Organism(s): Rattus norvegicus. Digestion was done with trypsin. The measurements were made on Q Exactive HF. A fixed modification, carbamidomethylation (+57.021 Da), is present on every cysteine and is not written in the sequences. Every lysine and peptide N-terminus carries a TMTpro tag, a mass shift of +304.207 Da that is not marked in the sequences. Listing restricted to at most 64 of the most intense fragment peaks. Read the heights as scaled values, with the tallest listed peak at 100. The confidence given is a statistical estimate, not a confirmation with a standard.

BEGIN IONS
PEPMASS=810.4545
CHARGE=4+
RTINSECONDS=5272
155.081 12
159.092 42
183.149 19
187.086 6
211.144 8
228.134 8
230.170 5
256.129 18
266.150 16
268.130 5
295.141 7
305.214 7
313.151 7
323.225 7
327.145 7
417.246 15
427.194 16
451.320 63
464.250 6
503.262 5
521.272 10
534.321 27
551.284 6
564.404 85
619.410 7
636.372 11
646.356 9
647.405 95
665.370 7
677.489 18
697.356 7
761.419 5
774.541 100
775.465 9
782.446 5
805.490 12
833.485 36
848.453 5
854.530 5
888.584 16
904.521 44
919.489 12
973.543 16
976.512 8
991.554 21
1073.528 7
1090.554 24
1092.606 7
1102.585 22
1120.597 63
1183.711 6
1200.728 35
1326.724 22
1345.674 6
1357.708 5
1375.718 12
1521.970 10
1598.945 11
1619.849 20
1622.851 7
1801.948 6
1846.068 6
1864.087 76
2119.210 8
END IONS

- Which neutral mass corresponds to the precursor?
  Applying (m/z − 1.00728) × 4 yields 3237.789 Da.

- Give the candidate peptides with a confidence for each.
  TQLWASEPGTPPAPTSLPSQNPILK
How sure: confident, 99%

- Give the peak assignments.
  774.541  y4
647.405  b3
564.404  y2
1864.087  y15
451.320  y1
1120.597  b7
904.521  b5
159.092  imm(W)
833.485  b4
1200.728  y8
534.321  b2
1102.585  b7-H2O
991.554  b6
183.149  internal-LP-CO
256.129  internal-PGT
677.489  y3
973.543  b6-H2O
266.150  internal-PPA
427.194  internal-PSQN
888.584  y5
1375.718  b10
155.081  internal-PG
805.490  a4
1598.945  y12
521.272  internal-PGTPPA
211.144  internal-LP
2119.210  y18
1092.606  a7
1622.851  b13-H2O
619.410  a3
313.151  internal-PSQ
305.214  whole tag
295.141  internal-PSQ-H2O
464.250  internal-PPAPT
1183.711  y8-NH3
1846.068  y15-H2O
551.284  internal-PPAPTS
1357.708  b10-H2O

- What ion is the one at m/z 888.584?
  For m/z 888.584, the assignment is y5: the last 5 residues (NPILK), charge 1+.

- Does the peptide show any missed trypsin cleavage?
  No missed cleavages.